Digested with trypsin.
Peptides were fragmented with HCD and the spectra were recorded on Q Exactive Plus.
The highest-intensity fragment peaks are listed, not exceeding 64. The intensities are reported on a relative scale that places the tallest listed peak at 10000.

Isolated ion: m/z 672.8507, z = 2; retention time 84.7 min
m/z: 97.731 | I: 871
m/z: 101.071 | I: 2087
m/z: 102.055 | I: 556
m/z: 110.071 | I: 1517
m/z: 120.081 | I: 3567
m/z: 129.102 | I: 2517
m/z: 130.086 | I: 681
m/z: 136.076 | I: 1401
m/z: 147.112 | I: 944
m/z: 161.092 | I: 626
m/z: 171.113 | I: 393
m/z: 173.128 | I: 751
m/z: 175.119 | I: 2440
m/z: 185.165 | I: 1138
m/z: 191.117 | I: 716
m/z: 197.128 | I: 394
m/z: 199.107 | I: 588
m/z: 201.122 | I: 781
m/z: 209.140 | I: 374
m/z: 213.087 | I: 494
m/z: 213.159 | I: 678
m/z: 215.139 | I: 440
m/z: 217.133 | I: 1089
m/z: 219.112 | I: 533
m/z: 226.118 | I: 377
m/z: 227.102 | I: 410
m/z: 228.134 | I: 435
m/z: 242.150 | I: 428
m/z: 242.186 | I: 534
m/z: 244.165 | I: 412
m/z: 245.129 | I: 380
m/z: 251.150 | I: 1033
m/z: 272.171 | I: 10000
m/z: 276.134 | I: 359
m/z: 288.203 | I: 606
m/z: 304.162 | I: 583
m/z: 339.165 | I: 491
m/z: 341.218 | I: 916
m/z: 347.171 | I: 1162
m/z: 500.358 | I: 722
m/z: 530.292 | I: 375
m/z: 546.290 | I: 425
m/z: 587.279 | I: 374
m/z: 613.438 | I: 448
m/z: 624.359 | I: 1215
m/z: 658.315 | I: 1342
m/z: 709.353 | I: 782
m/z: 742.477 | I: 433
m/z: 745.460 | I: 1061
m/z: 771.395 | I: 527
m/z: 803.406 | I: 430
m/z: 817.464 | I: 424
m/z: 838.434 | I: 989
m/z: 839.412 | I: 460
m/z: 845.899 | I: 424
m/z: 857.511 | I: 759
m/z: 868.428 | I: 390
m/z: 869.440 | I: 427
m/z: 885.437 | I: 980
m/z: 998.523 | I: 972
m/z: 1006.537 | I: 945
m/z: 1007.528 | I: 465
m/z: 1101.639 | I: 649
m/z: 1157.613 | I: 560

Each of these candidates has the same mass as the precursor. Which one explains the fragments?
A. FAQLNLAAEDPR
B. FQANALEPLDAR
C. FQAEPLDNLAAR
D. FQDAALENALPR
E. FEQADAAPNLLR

A, FAQLNLAAEDPR. Matched b and y ions per candidate: 9 for A, 4 for B, 4 for C, 3 for D and 2 for E.

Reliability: 99%
Fragment matches:
- Imm-Q, 101.071
- Imm-E, 102.055
- Imm-F, 120.081
- y1, 175.119
- a2, 191.117
- b2, 219.112
- y2, 272.171
- LNL internal, 341.218
- b3, 347.171
- y5, 587.279
- y6, 658.315
- y7, 771.395
- y8, 885.437
- y9, 998.523